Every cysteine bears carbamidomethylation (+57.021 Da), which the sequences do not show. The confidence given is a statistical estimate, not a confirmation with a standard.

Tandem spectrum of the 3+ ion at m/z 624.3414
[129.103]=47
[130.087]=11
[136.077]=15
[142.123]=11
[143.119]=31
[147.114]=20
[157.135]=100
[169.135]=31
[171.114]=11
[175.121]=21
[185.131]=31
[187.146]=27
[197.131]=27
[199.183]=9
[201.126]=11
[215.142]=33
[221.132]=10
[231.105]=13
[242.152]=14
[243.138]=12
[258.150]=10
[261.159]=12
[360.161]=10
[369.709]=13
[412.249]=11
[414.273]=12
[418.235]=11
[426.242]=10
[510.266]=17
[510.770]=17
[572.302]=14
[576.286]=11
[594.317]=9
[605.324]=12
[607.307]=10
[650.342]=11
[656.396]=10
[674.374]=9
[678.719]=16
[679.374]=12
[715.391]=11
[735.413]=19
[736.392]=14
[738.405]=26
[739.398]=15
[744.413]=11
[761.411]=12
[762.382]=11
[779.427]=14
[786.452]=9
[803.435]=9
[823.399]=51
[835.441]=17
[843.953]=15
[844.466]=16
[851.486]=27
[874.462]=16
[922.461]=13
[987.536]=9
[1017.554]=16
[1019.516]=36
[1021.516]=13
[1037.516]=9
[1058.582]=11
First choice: ALEELQEALAEKEELR
Certainty: 0.95
Modified residues: none
Formula: C80H135N21O30
Calculated mass: 1869.9684 Da
Precursor error: +18.2 ppm
Matched intensity: 19%
Organism: Homo sapiens
Precursor neutral mass: 1870.002 Da
Residues whose order the peaks leave open: A1-L2, E3-Q6, K12-L15
What each peak is:
| m/z | ion |
|---|---|
| 175.121 | y1 |
| 674.374 | y5 |
| 803.435 | y6 |
| 874.462 | y7 |
| 987.536 | y8 |
| 1058.582 | y9 |
| 594.317 | y10^2 |
| 185.131 | b2 |
| 157.135 | a2 |

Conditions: Organism of origin: Homo sapiens. Digestion protease: trypsin. Precursors were fragmented using HCD; instrument: Q Exactive.